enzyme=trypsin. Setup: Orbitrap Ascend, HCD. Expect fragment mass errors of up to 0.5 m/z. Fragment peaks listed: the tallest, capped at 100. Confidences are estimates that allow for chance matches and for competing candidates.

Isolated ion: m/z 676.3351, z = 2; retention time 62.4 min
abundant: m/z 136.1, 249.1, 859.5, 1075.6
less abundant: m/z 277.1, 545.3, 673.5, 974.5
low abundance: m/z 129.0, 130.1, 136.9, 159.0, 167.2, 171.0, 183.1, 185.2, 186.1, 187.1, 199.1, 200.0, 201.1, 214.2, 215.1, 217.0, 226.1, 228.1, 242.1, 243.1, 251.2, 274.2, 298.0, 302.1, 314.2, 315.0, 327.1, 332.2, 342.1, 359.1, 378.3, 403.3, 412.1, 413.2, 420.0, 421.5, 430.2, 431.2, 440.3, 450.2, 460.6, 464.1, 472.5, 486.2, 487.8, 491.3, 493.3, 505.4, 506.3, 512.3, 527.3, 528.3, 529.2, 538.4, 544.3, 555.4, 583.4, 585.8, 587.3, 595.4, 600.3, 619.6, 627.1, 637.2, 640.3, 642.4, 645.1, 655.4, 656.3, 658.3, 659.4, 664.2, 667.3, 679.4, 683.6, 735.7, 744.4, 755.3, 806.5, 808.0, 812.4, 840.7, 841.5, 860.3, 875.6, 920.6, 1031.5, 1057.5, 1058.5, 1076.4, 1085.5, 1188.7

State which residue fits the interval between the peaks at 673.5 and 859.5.
Observed 186.0, residue mass 186.1, matched to tryptophan (W).

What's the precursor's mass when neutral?
Result 1350.656 Da; calc: (m/z − 1.00728) × 2.

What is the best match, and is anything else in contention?
1. YITDWQNVFR(+10) 0.99

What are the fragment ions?
1075.6 y8 | 249.1 a2 | 859.5 y6 | 974.5 y7 | 673.5 y5 | 545.3 y4 | 277.1 b2 | 185.2 y1 | 159.0 immonium W | 332.2 y2 | 1188.7 y9 | 431.2 y3 | 1076.4 y8 isotope | 1057.5 y8-H2O | 655.4 y5-H2O | 528.3 y4-NH3 | 314.2 y2-H2O | 493.3 b4 | 378.3 b3 | 167.2 y1-H2O | 679.4 b5

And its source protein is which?
Programmed cell death protein 6 (PDCD6, O75340), residues 91 to 100.

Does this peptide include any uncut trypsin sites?
The peptide contains none.